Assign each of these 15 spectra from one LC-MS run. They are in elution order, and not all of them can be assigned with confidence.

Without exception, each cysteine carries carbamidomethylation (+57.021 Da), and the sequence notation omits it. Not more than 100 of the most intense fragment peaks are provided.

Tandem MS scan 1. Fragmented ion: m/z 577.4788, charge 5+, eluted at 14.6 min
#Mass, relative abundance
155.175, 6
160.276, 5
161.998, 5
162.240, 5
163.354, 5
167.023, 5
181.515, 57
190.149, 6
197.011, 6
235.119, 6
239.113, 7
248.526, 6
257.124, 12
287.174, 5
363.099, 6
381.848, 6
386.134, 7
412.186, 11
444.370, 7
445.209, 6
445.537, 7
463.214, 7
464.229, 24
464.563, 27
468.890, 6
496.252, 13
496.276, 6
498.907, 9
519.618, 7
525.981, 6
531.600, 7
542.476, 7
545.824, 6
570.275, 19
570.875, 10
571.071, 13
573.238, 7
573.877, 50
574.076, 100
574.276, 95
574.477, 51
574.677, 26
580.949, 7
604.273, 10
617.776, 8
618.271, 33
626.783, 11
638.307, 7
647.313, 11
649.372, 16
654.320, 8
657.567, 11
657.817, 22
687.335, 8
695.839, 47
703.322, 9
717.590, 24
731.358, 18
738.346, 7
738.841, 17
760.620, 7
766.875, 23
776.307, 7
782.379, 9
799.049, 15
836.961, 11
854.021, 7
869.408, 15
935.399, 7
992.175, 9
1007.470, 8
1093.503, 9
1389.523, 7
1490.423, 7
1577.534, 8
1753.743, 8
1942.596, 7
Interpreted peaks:
239.113 b2-H2O
257.124 b2
464.229 y13³⁺
464.563 y13³⁺ isotope
496.252 y4
573.877 precursor-H2O⁵⁺
574.076 precursor-NH3⁵⁺
574.276 precursor-NH3⁵⁺ isotope
574.477 precursor-NH3⁵⁺ 2nd isotope
574.677 precursor-NH3⁵⁺ 3rd isotope
617.776 b11-H2O²⁺
618.271 b11-NH3²⁺
626.783 b11²⁺
638.307 y12-H2O²⁺
647.313 y12²⁺
654.320 y6
695.839 y13²⁺
703.322 b13-NH3²⁺
731.358 y14²⁺
738.346 b14-H2O²⁺
738.841 b14-NH3²⁺
766.875 y15²⁺
782.379 y7
869.408 y8
1093.503 y10
Candidates:
1. QQPHSSNAHQHVAAPSLSHSQSAYASR | 0.90
Elemental formula: C120H183N43O41
Mass error: +0.7 ppm
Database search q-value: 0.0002
Stretches of unproven order: P3-H11, S16-L17, S18-H19, S22-A23, Y24-R27

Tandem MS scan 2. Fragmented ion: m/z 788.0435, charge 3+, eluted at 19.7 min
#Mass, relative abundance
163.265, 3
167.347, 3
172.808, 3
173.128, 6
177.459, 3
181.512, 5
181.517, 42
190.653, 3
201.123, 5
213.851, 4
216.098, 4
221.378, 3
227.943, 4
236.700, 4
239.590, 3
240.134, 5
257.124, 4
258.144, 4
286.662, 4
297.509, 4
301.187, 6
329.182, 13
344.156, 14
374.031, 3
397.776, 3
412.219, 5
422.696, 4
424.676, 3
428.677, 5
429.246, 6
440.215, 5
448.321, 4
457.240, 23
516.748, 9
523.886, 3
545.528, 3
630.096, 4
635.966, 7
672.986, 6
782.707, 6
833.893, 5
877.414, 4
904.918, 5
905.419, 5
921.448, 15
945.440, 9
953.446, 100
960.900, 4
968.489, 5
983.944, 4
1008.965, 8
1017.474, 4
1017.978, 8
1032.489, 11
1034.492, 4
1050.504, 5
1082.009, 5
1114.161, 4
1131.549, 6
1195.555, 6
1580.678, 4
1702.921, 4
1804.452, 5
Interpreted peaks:
173.128 a2
201.123 b2
216.098 int SGA
240.134 b3-H2O
257.124 int GAQ
258.144 b3
301.187 a4
329.182 b4
344.156 int SGAQ
429.246 a5
440.215 b5-NH3
457.240 b5
516.748 y8²⁺
904.918 y16²⁺
905.419 y16²⁺ isotope
921.448 y17-CH4SO²⁺
953.446 y17²⁺
968.489 y8-CH4SO
1008.965 y18-NH3²⁺
1017.474 y18²⁺
1017.978 y18²⁺ isotope
1032.489 y8
1050.504 b12-H2O
1131.549 y9-CH4SO
1195.555 y9
Candidates:
1. ISGAQPGSGANQVYPDKQNM[Oxidation]QR | 0.90
Elemental formula: C97H156N32O35S
Mass error: -1.9 ppm
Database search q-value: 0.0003
Stretches of unproven order: I1-S2, G7-V13, P15-R22

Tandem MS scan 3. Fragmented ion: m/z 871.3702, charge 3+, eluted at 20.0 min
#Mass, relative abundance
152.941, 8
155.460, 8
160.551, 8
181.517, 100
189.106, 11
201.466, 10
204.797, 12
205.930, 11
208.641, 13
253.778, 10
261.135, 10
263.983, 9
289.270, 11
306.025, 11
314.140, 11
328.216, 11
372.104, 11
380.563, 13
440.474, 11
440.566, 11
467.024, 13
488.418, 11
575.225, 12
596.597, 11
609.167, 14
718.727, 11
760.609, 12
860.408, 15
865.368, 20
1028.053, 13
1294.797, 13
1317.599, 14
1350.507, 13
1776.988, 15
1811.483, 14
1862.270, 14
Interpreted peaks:
575.225 b9-H2O²⁺
860.408 y7
865.368 precursor-H2O³⁺
1317.599 y11
Candidates:
1. QEQEHEEQEQAEQEQEEELGR | 0.60

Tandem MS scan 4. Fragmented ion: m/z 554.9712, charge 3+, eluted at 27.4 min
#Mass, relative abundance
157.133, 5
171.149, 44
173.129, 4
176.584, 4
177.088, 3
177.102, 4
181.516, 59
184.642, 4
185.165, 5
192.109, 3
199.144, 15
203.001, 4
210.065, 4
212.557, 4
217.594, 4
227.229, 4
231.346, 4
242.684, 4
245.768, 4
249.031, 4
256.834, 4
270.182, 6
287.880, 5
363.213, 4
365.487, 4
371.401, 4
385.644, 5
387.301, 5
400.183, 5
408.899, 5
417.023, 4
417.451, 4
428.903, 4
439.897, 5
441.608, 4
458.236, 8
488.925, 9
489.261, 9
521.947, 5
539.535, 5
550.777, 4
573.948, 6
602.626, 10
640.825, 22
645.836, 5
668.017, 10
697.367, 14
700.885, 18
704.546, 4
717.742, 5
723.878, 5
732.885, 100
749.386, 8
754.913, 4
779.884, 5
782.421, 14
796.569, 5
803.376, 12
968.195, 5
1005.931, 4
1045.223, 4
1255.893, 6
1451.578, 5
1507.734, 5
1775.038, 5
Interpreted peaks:
171.149 a2
199.144 b2
270.182 b3
488.925 y14³⁺
489.261 y14³⁺ isotope
521.947 y15³⁺
640.825 y12²⁺
697.367 y13²⁺
700.885 y14-CH4SO²⁺
723.878 y14-H2O²⁺
732.885 y14²⁺
749.386 y7
782.421 y15²⁺
Candidates:
1. VVAISHLGHGVVAM[Oxidation]EK | 0.90
Elemental formula: C73H123N21O21S
Mass error: -0.3 ppm
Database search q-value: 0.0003
Stretches of unproven order: S5-H9, G10-K16

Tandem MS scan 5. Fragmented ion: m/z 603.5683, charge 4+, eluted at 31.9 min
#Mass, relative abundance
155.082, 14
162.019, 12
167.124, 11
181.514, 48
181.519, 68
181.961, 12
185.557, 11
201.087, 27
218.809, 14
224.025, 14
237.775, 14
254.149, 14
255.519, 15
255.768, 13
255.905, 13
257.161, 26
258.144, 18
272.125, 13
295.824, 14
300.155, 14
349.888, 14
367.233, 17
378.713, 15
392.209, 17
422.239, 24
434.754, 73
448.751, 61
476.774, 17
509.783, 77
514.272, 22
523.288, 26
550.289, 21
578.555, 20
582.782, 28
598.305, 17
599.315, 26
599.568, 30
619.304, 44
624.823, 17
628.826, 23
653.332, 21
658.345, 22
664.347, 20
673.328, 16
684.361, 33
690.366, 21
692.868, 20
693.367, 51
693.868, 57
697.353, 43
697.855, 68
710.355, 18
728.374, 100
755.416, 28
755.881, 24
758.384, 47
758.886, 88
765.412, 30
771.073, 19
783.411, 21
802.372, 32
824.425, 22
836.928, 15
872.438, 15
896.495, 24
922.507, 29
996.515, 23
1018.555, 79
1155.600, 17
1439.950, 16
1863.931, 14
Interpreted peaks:
254.149 int PGV
257.161 y2-H2O
258.144 y2-NH3
367.233 int PGVL
392.209 b7²⁺
422.239 y3
448.751 b8²⁺
509.783 y9²⁺
514.272 b9²⁺
523.288 y4
598.305 int PNALMA
599.315 precursor-NH3⁴⁺
599.568 precursor-NH3⁴⁺ isotope
628.826 b12²⁺
692.868 y13²⁺
697.353 b13²⁺
697.855 b13²⁺ isotope
755.416 a7
758.384 y14²⁺
765.412 y6
783.411 b7
896.495 b8
1018.555 y9
1155.600 b11
Candidates:
1. TKDRPNALMAGTHPGVLETFQK | 0.90
Elemental formula: C105H171N31O32S
Mass error: +0.6 ppm
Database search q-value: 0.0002
Stretches of unproven order: T1-A7, A10-G11, P14-V16, L17-E18, F20-K22

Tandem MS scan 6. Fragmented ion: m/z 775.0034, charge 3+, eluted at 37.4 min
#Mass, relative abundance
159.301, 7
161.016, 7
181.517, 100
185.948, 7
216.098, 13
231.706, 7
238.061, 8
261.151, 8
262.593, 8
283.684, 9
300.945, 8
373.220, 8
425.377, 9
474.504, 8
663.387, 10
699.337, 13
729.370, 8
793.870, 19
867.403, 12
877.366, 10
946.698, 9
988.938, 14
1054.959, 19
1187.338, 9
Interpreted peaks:
216.098 b2
373.220 y3
699.337 y13²⁺
988.938 y18²⁺
Candidates:
1. TNMDEFGMGSSTENSSFKPTR | 0.60

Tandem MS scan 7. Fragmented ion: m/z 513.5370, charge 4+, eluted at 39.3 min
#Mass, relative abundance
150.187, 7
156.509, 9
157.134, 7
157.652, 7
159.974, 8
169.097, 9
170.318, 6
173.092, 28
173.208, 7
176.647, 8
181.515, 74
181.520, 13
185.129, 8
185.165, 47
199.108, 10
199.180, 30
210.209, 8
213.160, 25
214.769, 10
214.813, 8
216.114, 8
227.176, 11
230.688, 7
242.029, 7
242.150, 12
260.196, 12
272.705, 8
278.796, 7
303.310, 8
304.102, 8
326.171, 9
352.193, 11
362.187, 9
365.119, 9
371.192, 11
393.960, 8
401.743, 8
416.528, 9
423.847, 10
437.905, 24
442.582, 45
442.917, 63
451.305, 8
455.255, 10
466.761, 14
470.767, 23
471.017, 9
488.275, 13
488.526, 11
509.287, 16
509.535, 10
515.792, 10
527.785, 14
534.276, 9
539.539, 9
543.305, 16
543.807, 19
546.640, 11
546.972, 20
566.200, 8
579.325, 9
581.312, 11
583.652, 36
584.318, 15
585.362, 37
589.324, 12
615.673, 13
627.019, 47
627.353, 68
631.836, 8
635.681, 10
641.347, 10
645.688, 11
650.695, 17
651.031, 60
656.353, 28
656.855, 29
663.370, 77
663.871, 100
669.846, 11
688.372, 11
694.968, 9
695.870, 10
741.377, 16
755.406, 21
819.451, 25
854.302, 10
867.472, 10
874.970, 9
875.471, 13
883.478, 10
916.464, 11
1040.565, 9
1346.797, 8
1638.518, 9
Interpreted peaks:
173.092 b2
352.193 y9³⁺
401.743 y7²⁺
488.275 y17⁴⁺
488.526 y17⁴⁺ isotope
509.287 precursor-NH3⁴⁺
509.535 precursor-NH3⁴⁺ isotope
527.785 y9²⁺
546.640 y14³⁺
546.972 y14³⁺ isotope
589.324 y15³⁺
627.019 y16³⁺
627.353 y16³⁺ isotope
635.681 b17³⁺
641.347 y11²⁺
650.695 y17³⁺
755.406 y13²⁺
819.451 y14²⁺
874.970 y15-NH3²⁺
875.471 y15-NH3²⁺ isotope
883.478 y15²⁺
Candidates:
1. TALQKLDNLHDSLRDLAK | 0.98
Elemental formula: C88H151N27O29
Mass error: +0.9 ppm
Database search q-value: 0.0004
Stretches of unproven order: L6-D7, N8-L9, H10-D11, S12-A17

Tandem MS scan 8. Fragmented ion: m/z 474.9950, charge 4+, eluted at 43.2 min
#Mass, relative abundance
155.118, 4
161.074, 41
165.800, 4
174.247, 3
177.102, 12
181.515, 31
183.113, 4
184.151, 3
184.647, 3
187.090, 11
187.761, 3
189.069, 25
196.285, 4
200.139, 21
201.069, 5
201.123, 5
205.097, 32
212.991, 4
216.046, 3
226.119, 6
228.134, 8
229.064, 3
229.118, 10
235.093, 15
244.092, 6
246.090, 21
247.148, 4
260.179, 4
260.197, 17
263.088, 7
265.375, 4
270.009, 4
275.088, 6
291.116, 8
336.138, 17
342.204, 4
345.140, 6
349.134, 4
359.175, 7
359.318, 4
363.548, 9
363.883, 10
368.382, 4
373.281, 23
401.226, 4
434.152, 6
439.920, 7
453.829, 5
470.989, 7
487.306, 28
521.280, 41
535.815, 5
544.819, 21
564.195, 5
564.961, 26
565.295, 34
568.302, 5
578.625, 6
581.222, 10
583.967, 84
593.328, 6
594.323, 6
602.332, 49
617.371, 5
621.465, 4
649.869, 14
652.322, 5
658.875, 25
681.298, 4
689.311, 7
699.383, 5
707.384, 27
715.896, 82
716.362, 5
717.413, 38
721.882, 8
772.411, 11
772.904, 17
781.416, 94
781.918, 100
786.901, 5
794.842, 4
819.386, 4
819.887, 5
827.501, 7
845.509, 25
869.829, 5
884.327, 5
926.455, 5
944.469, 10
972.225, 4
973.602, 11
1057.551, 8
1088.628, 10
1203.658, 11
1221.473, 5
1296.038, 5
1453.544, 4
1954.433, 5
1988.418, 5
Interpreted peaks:
161.074 int GM-CO
177.102 a2
189.069 int GM
200.139 int NL-CO
201.123 int LD-CO
205.097 b2
228.134 int NL
229.118 int LD
235.093 int MM-CO
244.092 int QD
246.090 int MN
260.197 y2
263.088 int MM
336.138 b3
342.204 int DLL
345.140 int TQD
359.175 int MNL
363.548 y9³⁺
363.883 y9³⁺ isotope
373.281 y3
434.152 int GMMN
487.306 y8²⁺
521.280 y13³⁺
535.815 y9-H2O²⁺
544.819 y9²⁺
564.195 b5-NH3
564.961 y14³⁺
565.295 y14³⁺ isotope
581.222 b5
583.967 y15³⁺
593.328 y10-H2O²⁺
602.332 y10²⁺
649.869 y11-H2O²⁺
658.875 y11²⁺
707.384 y12-NH3²⁺
715.896 y12²⁺
717.413 y6
772.411 y13-H2O²⁺
772.904 y13-NH3²⁺
781.416 y13²⁺
781.918 y13²⁺ isotope
819.386 b14²⁺
819.887 b14²⁺ isotope
827.501 y7-H2O
845.509 y7
973.602 y8
1088.628 y9
1203.658 y10
Candidates:
1. FGMMNLDDKKTQDLLK | 0.99
Elemental formula: C82H137N21O26S2
Mass error: +1.3 ppm
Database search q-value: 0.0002
Stretches of unproven order: T11-D13, L15-K16

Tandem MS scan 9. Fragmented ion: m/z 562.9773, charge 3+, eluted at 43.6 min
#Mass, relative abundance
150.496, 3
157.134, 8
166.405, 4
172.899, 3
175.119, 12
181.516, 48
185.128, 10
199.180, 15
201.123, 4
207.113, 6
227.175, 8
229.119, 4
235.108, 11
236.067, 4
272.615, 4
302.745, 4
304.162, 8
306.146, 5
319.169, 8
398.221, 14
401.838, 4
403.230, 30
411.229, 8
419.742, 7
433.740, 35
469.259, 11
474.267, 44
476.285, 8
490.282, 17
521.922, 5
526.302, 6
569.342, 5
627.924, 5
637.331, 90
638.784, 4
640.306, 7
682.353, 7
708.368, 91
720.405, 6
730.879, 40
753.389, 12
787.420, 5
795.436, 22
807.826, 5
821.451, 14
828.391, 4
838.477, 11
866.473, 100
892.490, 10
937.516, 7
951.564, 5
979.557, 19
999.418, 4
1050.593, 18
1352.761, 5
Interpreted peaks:
157.134 int LA-CO
175.119 y1
185.128 int LA
199.180 a2
201.123 int VE-CO
207.113 int AY-CO
227.175 b2
229.119 int VE
235.108 int AY
304.162 y2
306.146 int AYA
319.169 y5²⁺
398.221 b7²⁺
403.230 y3
411.229 y7²⁺
433.740 b8²⁺
474.267 y4
490.282 b9²⁺
569.342 b5
637.331 y5
708.368 y6
730.879 y13²⁺
787.420 y14²⁺
795.436 b7
821.451 y7
838.477 a8
866.473 b8
892.490 y8
951.564 a9
979.557 b9
1050.593 b10
Candidates:
1. LLARDPEAIAYAVER | 0.99
Elemental formula: C75H123N21O23
Mass error: +0.0 ppm
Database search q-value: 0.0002
Stretches of unproven order: A3-D5, P6-E7

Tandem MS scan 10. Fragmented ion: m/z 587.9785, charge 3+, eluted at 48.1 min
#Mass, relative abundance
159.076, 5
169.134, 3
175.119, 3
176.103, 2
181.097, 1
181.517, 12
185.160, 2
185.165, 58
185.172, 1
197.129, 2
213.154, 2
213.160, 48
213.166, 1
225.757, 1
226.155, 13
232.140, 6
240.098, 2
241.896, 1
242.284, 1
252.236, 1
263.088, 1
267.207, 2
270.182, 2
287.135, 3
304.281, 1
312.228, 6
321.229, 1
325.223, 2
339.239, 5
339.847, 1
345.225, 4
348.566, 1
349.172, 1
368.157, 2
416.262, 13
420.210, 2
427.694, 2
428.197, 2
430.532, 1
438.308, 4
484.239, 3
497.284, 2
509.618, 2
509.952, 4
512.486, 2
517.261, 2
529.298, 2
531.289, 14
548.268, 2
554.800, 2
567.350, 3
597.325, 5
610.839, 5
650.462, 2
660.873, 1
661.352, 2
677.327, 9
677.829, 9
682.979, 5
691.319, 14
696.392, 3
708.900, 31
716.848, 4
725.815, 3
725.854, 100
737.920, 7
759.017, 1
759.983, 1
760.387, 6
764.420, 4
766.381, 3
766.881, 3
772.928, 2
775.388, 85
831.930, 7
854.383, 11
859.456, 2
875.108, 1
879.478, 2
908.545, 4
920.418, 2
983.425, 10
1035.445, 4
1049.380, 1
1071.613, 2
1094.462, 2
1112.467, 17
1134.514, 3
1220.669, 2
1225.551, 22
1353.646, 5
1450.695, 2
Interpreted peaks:
169.134 int VP-CO
175.119 y1
185.165 a2
197.129 int VP
213.160 b2
226.155 int PK
232.140 y2
312.228 b3
325.223 int VPK
339.239 int PKL
345.225 y3
416.262 y4
427.694 y7²⁺
438.308 int IVPK
484.239 y12³⁺
517.261 y13³⁺
531.289 y5
597.325 int PKLEE
650.462 b6
677.327 y11²⁺
677.829 y11²⁺ isotope
691.319 y6
716.848 y12-H2O²⁺
725.854 y12²⁺
760.387 int PKLEEY
766.381 y13-H2O²⁺
766.881 y13-NH3²⁺
775.388 y13²⁺
831.930 y14²⁺
854.383 y7
908.545 b8
983.425 y8
1071.613 b9
1094.462 y9-H2O
1112.467 y9
1225.551 y10
1353.646 y11
1450.695 y12
Candidates:
1. VIVPKLEEYCDALGR | 0.99
Elemental formula: C78H128N20O24S
Mass error: +0.3 ppm
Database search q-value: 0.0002
Stretches of unproven order: none

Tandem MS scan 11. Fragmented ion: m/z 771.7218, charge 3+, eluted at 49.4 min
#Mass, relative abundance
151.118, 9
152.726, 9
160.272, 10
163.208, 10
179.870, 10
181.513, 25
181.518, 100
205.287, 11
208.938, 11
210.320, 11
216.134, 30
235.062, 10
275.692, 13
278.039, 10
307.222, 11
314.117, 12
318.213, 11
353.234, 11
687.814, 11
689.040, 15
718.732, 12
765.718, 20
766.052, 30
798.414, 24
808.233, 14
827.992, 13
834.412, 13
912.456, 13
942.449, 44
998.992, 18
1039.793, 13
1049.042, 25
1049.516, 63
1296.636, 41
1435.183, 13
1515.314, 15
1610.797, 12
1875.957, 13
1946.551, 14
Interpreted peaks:
216.134 b2
765.718 precursor-H2O³⁺
766.052 precursor-NH3³⁺
798.414 y6
834.412 y14²⁺
912.456 y7
942.449 y16²⁺
998.992 y17²⁺
1049.516 y18²⁺
1296.636 y10
1610.797 y13
Candidates:
1. SKTITDGGKEPTWNEVFTFR | 0.90
Elemental formula: C104H157N27O33
Mass error: -0.1 ppm
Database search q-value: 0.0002
Stretches of unproven order: S1-K2, T5-D6, G8-E10, P11-W13, E15-R20

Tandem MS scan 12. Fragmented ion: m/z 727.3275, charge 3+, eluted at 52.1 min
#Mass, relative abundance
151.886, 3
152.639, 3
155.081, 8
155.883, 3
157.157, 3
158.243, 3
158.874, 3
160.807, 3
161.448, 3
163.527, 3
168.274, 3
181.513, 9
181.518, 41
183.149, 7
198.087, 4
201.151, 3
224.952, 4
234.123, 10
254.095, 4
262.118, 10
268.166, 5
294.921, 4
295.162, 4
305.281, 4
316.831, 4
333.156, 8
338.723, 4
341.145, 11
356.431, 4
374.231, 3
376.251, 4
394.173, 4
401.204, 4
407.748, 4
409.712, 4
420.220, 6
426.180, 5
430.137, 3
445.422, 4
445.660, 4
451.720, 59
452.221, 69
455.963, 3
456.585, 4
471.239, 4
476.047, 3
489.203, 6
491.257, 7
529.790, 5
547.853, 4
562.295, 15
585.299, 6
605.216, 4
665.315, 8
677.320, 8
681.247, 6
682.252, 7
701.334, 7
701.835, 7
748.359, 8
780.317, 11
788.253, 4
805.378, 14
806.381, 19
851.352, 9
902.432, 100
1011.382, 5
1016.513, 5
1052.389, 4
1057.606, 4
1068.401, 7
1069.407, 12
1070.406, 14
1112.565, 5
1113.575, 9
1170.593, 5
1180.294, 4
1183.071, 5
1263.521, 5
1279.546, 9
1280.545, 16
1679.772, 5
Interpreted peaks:
155.081 int GP
234.123 a2
262.118 b2
268.166 int GPL
333.156 b3
341.145 int PGAD
420.220 y4
451.720 y10²⁺
491.257 y5
562.295 y6
585.299 y13²⁺
665.315 y14²⁺
677.320 y7
681.247 b6
748.359 y8
780.317 b7
805.378 y9
851.352 b8
902.432 y10
1011.382 b9
1068.401 b10
1112.565 y12
Candidates:
1. NFACMGVACGPLPGADAASTGR | 0.99
Elemental formula: C89H142N28O30S3
Mass error: -0.1 ppm
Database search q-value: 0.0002
Stretches of unproven order: N1-F2, C4-G6, P11-L12, S19-R22

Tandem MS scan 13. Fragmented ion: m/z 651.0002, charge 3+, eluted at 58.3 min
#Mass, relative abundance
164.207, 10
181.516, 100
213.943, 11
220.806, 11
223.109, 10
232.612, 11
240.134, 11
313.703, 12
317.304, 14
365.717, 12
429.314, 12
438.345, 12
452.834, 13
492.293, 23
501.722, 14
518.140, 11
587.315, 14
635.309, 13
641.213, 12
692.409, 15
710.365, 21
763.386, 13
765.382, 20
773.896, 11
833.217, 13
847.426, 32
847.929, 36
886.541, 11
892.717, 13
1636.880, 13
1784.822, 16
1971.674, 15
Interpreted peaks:
240.134 b3-H2O
492.293 y4
587.315 y10²⁺
692.409 y6
765.382 y14-NH3²⁺
773.896 y14²⁺
847.426 y15²⁺
847.929 y15²⁺ isotope
Candidates:
1. ASVFQSSAHCAISLGFLR | 0.90
Elemental formula: C86H135N25O25S
Mass error: +0.3 ppm
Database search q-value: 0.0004
Stretches of unproven order: A1-V3, Q5-A8, H9-I12, S13-L14, G15-R18

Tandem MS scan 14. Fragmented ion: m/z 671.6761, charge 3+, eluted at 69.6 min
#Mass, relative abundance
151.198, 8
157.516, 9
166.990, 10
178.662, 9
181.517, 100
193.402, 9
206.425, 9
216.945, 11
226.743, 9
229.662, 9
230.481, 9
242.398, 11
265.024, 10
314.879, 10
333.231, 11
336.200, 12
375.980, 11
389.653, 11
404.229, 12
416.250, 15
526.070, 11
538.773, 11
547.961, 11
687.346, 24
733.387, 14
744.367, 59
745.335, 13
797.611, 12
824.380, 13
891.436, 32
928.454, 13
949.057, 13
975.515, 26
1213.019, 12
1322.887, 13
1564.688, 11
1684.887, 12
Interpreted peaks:
404.229 y3
416.250 b4
687.346 y6
733.387 b7
744.367 y7
891.436 y8
975.515 b9
Candidates:
1. SKLSYPGLEFFGPADWAK | 0.90
Elemental formula: C97H137N21O26
Mass error: +1.0 ppm
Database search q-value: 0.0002
Stretches of unproven order: S1-S4, Y5-G7, L8-E9, P13-D15, W16-K18

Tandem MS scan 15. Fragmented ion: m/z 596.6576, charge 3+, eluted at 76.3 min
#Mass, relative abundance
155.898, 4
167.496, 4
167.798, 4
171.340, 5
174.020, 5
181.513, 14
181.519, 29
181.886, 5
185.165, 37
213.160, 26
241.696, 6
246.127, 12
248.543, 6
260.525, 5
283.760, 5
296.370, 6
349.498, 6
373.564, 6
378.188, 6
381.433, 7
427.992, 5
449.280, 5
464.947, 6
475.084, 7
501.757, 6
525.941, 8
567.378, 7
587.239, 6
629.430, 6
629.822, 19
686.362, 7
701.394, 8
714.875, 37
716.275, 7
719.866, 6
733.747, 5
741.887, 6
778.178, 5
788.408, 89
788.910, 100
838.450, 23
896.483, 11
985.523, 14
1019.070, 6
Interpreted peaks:
185.165 a2
213.160 b2
525.941 y13³⁺
629.822 y10²⁺
686.362 y11²⁺
701.394 y6
714.875 y12²⁺
788.408 y13²⁺
788.910 y13²⁺ isotope
838.450 y7
985.523 y8
Candidates:
1. LVFGLCLFHAVIQDR | 0.99
Elemental formula: C83H130N22O20S
Mass error: -2.4 ppm
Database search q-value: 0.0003
Stretches of unproven order: L1-V2, C6-L7, A10-R15

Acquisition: Organism: Chlamydomonas reinhardtii. The study determines the structure of retrograde intraflagellar transport trains in Chlamydomonas cilia using cryo-electron tomography and in situ cross-linking mass spectrometry. Cilia from a temperature-sensitive dynein-2 mutant, shifted to the restrictive temperature to enrich retrograde trains, were cross-linked with DSSO during deciliation. Size-exclusion fractions of the digest were analysed by LC-MS in two independent preparations. Proteins were proteolysed with trypsin. The peptides were measured on Orbitrap Eclipse.